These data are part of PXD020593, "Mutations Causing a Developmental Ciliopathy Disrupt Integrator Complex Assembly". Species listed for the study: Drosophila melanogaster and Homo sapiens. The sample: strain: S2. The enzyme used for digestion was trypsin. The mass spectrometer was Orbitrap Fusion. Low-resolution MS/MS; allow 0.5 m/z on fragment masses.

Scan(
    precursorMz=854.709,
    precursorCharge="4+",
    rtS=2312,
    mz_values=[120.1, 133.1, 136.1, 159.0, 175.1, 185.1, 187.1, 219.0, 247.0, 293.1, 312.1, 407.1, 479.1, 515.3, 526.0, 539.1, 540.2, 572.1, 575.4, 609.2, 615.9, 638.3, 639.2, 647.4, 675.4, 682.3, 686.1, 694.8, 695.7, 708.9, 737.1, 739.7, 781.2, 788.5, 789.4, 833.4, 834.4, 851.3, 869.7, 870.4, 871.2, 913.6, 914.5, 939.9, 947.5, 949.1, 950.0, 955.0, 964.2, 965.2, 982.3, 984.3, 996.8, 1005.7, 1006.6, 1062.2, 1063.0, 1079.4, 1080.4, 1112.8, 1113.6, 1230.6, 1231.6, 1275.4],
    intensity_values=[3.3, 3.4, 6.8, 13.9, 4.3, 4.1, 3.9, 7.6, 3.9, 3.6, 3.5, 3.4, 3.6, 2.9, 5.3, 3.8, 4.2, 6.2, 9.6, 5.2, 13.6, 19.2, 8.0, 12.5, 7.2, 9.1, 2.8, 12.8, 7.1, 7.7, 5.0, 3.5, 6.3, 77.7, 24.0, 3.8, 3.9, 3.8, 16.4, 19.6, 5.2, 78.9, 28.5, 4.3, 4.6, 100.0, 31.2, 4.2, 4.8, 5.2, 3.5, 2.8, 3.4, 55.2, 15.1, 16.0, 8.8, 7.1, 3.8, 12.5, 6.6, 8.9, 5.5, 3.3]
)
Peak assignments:
mz,ion
120.1,Imm-F
136.1,Imm-Y
175.1,y1
247.0,b2
407.1,b3
575.4,y10++
609.2,b5
647.4,b11++
675.4,y12++
788.5,y14++
833.4,b7-H2O
834.4,b7-NH3
851.3,b7
870.4,y15++
913.6,y16++
947.5,b8-NH3
949.1,y17++
964.2,b8
1005.7,y18++
1062.2,y19++
1079.4,b9
1080.4,b9 isotope
1112.8,y20++
Candidate peptides:
1. VFC(+57.02)AMQNLDITLLASYPEAEIRPVLPSLVR, probability 99%
Modified residues: carbamidomethylation on C3 | Elemental formula: C154H251N39O44S2 | Calculated mass: 3414.8044 Da | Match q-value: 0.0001 | From protein: Integrator complex subunit 2 (IntS2, Q9VX31) | Species: Drosophila melanogaster | Observed mass: 3414.807 Da